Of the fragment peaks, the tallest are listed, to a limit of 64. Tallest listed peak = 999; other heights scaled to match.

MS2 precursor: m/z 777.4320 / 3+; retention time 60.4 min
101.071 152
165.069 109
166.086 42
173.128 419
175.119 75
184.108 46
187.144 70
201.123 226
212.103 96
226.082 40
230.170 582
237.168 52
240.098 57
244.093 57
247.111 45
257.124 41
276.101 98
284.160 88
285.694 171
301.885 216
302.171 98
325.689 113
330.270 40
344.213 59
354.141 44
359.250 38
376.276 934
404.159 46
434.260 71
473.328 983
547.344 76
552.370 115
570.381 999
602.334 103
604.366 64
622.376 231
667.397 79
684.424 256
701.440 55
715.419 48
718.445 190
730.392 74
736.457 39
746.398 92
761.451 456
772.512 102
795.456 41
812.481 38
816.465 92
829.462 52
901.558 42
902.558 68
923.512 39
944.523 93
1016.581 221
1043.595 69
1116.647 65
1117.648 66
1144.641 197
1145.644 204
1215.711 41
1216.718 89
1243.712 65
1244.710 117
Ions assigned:
376.276,y(1) +K(+229.16)
473.328,y(2) +P
237.168,y(2)++
570.381,y(3) +P
285.694,y(3)++
684.424,y(4) +N
812.481,y(5) +Q
201.123,b(2) +TV
302.171,b(3) +T
772.512,b(5) +IK(+229.16)
901.558,b(6) +E
1016.581,b(7) +D
1144.641,b(8) +Q
1243.712,b(9) +V
359.250,y(1)-NH3
552.370,y(3)-H2O
667.397,y(4)-NH3
795.456,y(5)-NH3
923.512,y(6)-NH3
284.160,b(3)-H2O
173.128,a(2)
1116.647,a(8)
1215.711,a(9)
184.108,int(NP-CO)
212.103,int(NP)
244.093,int(DQ)
247.111,int(VM(+15.99))
257.124,int(QQ)
276.101,int(M(+15.99)Q)
404.159,int(M(+15.99)QQ)
602.334,int(K(+229.16)ED)
701.440,int(TIK(+229.16)E)
715.419,int(IK(+229.16)ED)
730.392,int(K(+229.16)EDQ)
101.071,Imm-Q
230.170,whole tag
1117.648,a(8) isotope
1145.644,b(8) isotope
Possible sequences:
* TVTIK(+229.16)EDQVM(+15.99)QQNPPK(+229.16) - 99%
Molecular formula: C95[13C]8H174N24[15N]2O32S; Monoisotopic mass: 2329.2717 Da; Explained intensity: 72%; Cleavages seen: 12 of 15; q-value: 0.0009; Neutral mass: 2329.274 Da; Order taken from the database: T1-V2, I4-K5, M10-Q11

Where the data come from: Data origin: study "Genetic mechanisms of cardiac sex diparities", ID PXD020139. The analysed material came from Mus musculus. Recorded for this sample: material: heart; mixed conditions: sexes and strains or genotypes in one TMT set; fraction: 3. Proteolysis was carried out with trypsin. Run on Q Exactive HF, fragmented with HCD.